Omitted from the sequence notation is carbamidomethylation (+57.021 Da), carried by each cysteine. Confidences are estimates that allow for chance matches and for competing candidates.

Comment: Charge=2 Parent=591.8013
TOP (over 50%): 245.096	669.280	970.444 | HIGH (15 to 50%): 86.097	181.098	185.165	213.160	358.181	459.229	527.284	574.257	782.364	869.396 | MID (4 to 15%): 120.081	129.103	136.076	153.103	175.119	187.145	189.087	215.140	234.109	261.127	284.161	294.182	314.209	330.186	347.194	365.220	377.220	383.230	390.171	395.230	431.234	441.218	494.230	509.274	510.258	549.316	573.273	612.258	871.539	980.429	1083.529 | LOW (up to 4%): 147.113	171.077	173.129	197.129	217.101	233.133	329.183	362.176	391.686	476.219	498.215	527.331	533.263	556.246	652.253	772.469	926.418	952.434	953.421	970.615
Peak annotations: {"175.119": "y1 +R", "498.215": "y3 +CY", "612.258": "y4 +N", "669.280": "y5 +G", "782.364": "y6 +I", "391.686": "y6++", "869.396": "y7 +S", "970.444": "y8 +T", "1083.529": "y9 +L", "213.160": "b2 +VL", "314.209": "b3 +T", "652.253": "y5-NH3", "952.434": "y8-H2O", "953.421": "y8-NH3", "533.263": "y9-H2O++", "383.230": "b4-H2O", "185.165": "a2", "171.077": "internal-TS-H2O", "187.145": "internal-LT-CO", "189.087": "internal-TS", "197.129": "internal-LT-H2O", "215.140": "internal-LT", "86.097": "imm(L/I)", "136.076": "imm(Y)"}
Proposed peptide: VLTSIGNCYR, 99%
Modified residues: only the fixed ones | Chemical formula: C50H83N15O16S | Mass error: +1.5 ppm | Explained intensity: 51% | Bond coverage: 8 of 9 | Observed mass: 1181.588 Da

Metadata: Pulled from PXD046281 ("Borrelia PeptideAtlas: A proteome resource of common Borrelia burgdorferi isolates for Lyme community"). Source organism: Borreliella burgdorferi. The sample: run type: fraction series; strain: B31-5A4; extract: total proteome, high pH reversed-phase fractionation; fraction: fraction 10.